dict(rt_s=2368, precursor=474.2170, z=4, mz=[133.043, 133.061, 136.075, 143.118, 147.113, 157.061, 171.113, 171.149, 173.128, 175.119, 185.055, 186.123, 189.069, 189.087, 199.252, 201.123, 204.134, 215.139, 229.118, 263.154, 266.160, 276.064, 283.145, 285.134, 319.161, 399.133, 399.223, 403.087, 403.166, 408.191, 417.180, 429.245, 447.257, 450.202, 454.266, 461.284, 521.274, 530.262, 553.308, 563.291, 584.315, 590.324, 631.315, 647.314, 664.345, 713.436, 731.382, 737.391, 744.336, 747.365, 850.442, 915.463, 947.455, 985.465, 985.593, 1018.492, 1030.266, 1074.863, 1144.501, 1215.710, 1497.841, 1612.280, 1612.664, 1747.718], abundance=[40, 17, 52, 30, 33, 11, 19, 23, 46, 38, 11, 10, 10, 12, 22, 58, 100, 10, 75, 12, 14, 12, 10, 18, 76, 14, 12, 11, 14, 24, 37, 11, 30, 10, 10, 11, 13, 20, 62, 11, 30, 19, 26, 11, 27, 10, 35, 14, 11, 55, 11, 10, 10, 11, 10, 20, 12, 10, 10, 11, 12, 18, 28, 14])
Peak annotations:
y(1) +K	147.113
y(2) +G	204.134
y(3) +N[Deamidated]	319.161
y(4) +K	447.257
y(5) +H	584.315
y(6) +F	731.382
y(8) +SE	947.455
y(9) +A	1018.492
b(2) +VE	229.118
b(4) +IG	399.223
b(5) +M	530.262
y(2)-H2O	186.123
y(4)-H2O	429.245
a(2)	201.123
internal IGMD	417.180
immonium C(cam)	133.043
Putative peptide: VEIGMDC[Carbamidomethyl]AASEFHKN[Deamidated]GK (99%)
Mods: carbamidomethylation on C7 and deamidation on N15
Precursor mass error: -0.4 ppm
Explained intensity: 40%
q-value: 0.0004
Observed mass: 1892.839 Da
Order not shown by the fragments: V1-E2, I3-G4, D6-A8, S10-E11

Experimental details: Biological source: Schistosoma mansoni. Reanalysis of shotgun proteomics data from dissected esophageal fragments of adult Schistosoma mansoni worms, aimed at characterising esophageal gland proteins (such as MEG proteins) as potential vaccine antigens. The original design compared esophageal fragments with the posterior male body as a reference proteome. Sample conditions: material: esophageal fragment of adult worm; time: adult, 45 days after mouse infection. The digesting enzyme was trypsin. These spectra were measured on Q Exactive HF.